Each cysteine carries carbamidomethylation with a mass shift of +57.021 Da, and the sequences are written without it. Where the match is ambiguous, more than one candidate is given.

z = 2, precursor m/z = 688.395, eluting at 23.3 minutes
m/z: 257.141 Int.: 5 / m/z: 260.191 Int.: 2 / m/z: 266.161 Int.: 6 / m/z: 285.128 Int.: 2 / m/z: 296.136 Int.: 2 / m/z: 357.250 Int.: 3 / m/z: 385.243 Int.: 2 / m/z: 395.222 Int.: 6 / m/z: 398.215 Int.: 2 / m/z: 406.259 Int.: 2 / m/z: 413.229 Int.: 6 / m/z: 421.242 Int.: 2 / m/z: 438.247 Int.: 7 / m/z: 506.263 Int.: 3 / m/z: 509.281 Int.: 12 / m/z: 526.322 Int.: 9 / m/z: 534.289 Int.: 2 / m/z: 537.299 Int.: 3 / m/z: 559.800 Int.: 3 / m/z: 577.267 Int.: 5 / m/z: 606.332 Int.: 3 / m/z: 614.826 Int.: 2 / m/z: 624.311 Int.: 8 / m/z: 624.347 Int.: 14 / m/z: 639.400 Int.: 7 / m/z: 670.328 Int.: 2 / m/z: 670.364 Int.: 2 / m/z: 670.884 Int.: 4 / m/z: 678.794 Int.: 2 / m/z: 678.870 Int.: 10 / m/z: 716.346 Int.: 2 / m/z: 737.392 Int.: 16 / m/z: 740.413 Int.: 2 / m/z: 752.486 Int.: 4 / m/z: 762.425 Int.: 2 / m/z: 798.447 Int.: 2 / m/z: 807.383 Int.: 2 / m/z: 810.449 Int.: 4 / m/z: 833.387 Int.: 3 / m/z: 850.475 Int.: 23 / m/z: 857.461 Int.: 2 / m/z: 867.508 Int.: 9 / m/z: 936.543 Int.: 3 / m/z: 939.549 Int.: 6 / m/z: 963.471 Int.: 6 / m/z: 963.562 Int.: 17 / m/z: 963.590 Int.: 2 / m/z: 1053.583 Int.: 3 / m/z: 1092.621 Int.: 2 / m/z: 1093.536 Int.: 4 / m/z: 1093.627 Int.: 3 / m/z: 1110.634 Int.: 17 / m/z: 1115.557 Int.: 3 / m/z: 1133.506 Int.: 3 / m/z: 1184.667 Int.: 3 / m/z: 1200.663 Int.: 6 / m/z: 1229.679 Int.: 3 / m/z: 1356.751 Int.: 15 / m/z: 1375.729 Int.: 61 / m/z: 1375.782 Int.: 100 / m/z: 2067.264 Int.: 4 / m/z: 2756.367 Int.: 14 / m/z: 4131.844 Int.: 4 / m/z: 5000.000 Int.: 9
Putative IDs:
1. KHFIILDAPGHK	very high, 99%
Formula: C65H102N18O15 | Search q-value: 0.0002 | Neutral mass: 1374.775 Da | Residues whose order the peaks leave open: P9-G10
Fragment ions: 438.247 y4, 509.281 y5, 624.311 y6, 737.392 y7, 850.475 y8, 963.562 y9, 1110.634 y10, 624.347 y11++, 266.161 b2, 413.229 b3, 639.400 b5, 752.486 b6, 867.508 b7, 1092.621 b10, 1229.679 b11, 395.222 b3-H2O, 606.332 b11-H2O++, 1375.782 prec, 1093.627 b10 isotope

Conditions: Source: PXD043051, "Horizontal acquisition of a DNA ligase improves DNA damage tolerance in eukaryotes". The analysed material came from Adineta vaga. Sample conditions: material: whole animal soluble protein extract. Peptides were produced with trypsin as the protease. Mass spectrometer: timsTOF Pro.